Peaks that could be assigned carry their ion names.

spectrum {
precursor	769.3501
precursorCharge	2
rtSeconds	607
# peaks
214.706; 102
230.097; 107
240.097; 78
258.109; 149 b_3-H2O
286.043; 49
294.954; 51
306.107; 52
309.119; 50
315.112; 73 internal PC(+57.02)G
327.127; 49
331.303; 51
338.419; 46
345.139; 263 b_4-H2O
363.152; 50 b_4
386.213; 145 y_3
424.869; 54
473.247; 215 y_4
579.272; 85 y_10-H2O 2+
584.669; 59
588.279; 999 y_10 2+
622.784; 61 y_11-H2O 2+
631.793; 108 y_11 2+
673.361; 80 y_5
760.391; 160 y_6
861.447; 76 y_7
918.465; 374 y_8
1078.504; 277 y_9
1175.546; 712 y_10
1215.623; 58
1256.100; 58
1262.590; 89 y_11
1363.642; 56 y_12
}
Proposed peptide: SSTSPC(+57.02)GTSK(+72.02)SPNR - 0.90
Modifications: carbamidomethylation on C6 and lactylation on K10; Chemical formula: C59H100N20O26S; Calculated mass: 1536.6838 Da; Intensity explained: 82%; Backbone bonds with an ion: 10 of 13; Species: Homo sapiens; Residues the ladder does not order: P12-R14

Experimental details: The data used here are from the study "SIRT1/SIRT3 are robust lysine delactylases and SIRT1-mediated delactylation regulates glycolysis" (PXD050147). The specimen is from Homo sapiens. HepG2 cell lysates were digested in solution with trypsin. Peptides were enriched with pan anti-Kla or pan anti-Kac antibody beads in NETN buffer, eluted with 0.1% TFA, and analysed label-free on a Q Exactive HF. Experimental condition: strain: HepG2; material: cells; health: hepatoblastoma; genotype: SIRT1 knockout; extract: lysine lactylation peptide enrichment (pan anti-Kla). Proteolytic enzyme: trypsin. Recorded with HCD fragmentation (instrument: Q Exactive HF).